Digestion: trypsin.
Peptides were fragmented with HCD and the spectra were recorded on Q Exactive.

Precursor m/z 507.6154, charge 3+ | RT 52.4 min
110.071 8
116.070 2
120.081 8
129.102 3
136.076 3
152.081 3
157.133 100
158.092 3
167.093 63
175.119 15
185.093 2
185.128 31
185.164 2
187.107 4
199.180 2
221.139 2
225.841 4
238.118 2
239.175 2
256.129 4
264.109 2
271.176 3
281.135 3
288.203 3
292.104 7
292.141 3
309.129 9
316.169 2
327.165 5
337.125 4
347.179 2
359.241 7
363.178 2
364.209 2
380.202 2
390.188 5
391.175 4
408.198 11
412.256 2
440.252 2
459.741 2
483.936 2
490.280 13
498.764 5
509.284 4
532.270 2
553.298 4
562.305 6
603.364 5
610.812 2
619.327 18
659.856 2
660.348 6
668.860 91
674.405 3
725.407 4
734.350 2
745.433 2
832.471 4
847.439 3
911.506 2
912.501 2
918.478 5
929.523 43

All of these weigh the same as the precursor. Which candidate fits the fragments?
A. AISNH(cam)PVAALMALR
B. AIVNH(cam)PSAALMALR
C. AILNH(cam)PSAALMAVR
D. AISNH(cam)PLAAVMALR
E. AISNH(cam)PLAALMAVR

(B)

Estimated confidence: 0.90
Matched peaks: 175.119: y1, 288.203: y2, 359.241: y3, 490.280: y4, 603.364: y5, 674.405: y6, 745.433: y7, 832.471: y8, 929.523: y9, 562.305: y10²⁺, 619.327: y11²⁺, 668.860: y12²⁺, 725.407: y13²⁺, 483.936: y13³⁺, 185.128: b2, 847.439: b8, 918.478: b9, 459.741: b9²⁺, 158.092: y1-NH3, 271.176: y2-NH3, 911.506: y9-H2O, 912.501: y9-NH3, 553.298: y10-H2O²⁺, 610.812: y11-NH3²⁺, 659.856: y12-H2O²⁺, 660.348: y12-NH3²⁺, 157.133: a2, 185.093: int PS, 238.118: int PSA-H2O, 256.129: int PSA, 281.135: int NH(cam)-CO, 292.141: int H(cam)P, 309.129: int NH(cam), 316.169: int ALM, 327.165: int PSAA, 408.198: int VNH(cam), 440.252: int PSAAL, 110.071: immonium H